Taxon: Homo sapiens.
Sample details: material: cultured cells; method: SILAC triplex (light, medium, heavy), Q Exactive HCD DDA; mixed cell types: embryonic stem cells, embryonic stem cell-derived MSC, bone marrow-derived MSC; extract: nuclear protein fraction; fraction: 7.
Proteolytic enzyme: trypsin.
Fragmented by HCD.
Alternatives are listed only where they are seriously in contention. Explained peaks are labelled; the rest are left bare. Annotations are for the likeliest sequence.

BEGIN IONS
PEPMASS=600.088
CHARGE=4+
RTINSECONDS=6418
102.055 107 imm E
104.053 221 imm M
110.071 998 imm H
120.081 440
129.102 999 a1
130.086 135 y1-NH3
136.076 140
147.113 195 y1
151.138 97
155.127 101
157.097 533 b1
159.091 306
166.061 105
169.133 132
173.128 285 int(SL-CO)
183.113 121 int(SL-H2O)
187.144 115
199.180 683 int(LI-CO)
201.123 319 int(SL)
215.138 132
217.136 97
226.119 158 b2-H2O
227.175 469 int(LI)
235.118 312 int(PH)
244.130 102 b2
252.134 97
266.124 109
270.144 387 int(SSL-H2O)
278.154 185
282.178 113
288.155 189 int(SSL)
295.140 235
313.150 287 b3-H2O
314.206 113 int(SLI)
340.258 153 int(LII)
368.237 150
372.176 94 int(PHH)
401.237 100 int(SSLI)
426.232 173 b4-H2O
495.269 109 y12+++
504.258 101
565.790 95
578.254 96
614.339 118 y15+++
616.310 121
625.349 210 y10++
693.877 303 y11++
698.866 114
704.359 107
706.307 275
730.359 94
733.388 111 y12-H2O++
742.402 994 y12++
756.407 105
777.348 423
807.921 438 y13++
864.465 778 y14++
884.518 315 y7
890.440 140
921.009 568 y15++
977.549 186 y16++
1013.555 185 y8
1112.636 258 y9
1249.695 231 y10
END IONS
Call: [Carbamyl]-LSSLIILMPHHVEPLERLEK
Confidence: confident, 99%
Alternatives: none
Modifications: carbamylation on the N-terminus
Elemental formula: C108H181N29O30S
Calculated mass: 2396.3250 Da
Explained intensity: 74%
Protein: Serpin H1 (SERPINH1, P50454)
Position in protein: 264-283
Organism: Homo sapiens
Measured neutral mass: 2396.323 Da